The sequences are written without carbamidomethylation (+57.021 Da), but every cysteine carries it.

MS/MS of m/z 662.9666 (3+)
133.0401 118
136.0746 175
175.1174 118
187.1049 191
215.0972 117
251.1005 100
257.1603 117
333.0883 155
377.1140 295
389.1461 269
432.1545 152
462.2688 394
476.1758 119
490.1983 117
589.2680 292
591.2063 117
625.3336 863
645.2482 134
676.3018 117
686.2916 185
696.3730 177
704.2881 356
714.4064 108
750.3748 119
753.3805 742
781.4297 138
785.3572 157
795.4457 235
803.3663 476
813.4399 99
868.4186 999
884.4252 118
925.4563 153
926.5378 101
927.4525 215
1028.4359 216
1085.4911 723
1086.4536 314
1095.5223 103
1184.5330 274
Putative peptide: DVTCDLVVGCDGAYSTVR
P(correct): 0.99
Elemental formula: C81H131N23O31S2; Monoisotopic mass: 1985.8823 Da; Precursor error: -2.2 ppm; Explained intensity: 82%; Backbone bonds with an ion: 13 of 17; Order not fixed by the main ion series: D1-V2, T3-C4, S15-V17
Annotated peaks: 175.1174 (y1 +R); 462.2688 (y4 +STV); 625.3336 (y5 +Y); 696.3730 (y6 +A); 753.3805 (y7 +G); 868.4186 (y8 +D); 1028.4359 (y9 +C); 1085.4911 (y10 +G); 1184.5330 (y11 +V); 215.0972 (b2 +DV); 476.1758 (b4 +TC); 591.2063 (b5 +D); 704.2881 (b6 +L); 803.3663 (b7 +V); 257.1603 (y2-NH3); 927.4525 (y17-H2O^2); 686.2916 (b6-H2O); 785.3572 (b7-H2O); 884.4252 (b8-H2O); 187.1049 (a2); 676.3018 (a6); 251.1005 (internal YS); 333.0883 (internal GCD); 377.1140 (internal TCD); 389.1461 (internal CDL); 432.1545 (internal VGCD); 490.1983 (internal TCDL); 133.0401 (immonium C(cam)); 136.0746 (immonium Y)

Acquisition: Digested with trypsin.